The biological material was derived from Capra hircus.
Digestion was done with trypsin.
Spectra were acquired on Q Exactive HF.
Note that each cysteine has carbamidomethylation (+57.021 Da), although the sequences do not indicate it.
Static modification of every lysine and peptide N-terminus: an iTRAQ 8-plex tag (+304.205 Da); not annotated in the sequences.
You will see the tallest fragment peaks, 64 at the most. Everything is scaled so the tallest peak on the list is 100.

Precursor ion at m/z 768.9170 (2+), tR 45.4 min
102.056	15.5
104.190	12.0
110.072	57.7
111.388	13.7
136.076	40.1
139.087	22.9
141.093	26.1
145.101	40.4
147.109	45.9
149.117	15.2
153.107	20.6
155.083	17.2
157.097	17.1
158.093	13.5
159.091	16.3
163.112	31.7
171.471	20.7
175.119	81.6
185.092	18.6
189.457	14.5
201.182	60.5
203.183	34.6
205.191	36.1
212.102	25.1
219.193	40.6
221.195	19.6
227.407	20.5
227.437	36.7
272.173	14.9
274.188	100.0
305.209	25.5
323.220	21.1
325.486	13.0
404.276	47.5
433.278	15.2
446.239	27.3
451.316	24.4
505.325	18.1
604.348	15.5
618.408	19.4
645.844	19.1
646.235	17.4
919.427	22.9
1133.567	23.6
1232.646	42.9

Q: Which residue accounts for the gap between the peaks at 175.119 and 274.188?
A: The difference is 99.069, which corresponds to valine (V), residue mass 99.068.

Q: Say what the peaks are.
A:
m/z 175.12: y1
m/z 274.19: y2
m/z 446.24: y4
m/z 919.43: y8
m/z 1133.57: y10
m/z 404.28: b1
m/z 505.33: b2
m/z 618.41: b3
m/z 158.09: y1-NH3

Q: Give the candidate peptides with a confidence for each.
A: VTLPNFDGDVR
Probability: 99%
Other contenders: -

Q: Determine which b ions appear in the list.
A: b1, b2 and b3.

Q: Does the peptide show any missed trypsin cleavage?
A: Count: 0.

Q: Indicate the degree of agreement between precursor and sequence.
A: Calculated m/z: 768.9198; error: -3.7 ppm.

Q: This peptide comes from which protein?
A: Lipopolysaccharide-binding protein (LBP, A0A452FAW4), residues 57 to 67; the same sequence is also encoded elsewhere (other genes: 1).